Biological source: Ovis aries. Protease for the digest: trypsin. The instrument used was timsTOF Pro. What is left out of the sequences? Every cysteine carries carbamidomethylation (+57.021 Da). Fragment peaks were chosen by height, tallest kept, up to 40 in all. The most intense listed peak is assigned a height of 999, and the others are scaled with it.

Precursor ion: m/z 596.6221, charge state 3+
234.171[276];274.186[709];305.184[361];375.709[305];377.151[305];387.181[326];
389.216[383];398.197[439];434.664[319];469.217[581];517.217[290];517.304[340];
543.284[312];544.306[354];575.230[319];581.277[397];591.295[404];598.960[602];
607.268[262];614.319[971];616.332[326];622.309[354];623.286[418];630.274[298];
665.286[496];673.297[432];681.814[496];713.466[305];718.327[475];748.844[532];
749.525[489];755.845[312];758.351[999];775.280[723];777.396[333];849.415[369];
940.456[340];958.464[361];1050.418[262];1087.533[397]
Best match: SALRDAYYSEDKDVR
Posterior probability: 0.99
Also possible: nothing close
Formula: C76H118N22O28
Calculated monoisotopic mass: 1786.8486 Da
Precursor error: -2.3 ppm
Intensity explained: 26%
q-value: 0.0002
Residues whose order the peaks leave open: S1-D5, S9-D11, V14-R15
Fragment ions:
234.171[276] (unassigned);274.186[709] (y(2));305.184[361] (unassigned);375.709[305] (unassigned);377.151[305] (unassigned);387.181[326] (unassigned);
389.216[383] (y(3));398.197[439] (unassigned);434.664[319] (unassigned);469.217[581] (unassigned);517.217[290] (unassigned);517.304[340] (y(4));
543.284[312] (b(5));544.306[354] (unassigned);575.230[319] (unassigned);581.277[397] (unassigned);591.295[404] (unassigned);598.960[602] (unassigned);
607.268[262] (unassigned);614.319[971] (b(6));616.332[326] (unassigned);622.309[354] (unassigned);623.286[418] (y(10)^2+);630.274[298] (unassigned);
665.286[496] (unassigned);673.297[432] (unassigned);681.814[496] (unassigned);713.466[305] (unassigned);718.327[475] (unassigned);748.844[532] (b(13)-H2O^2+);
749.525[489] (unassigned);755.845[312] (unassigned);758.351[999] (unassigned);775.280[723] (unassigned);777.396[333] (b(7));849.415[369] (unassigned);
940.456[340] (b(8));958.464[361] (unassigned);1050.418[262] (unassigned);1087.533[397] (unassigned)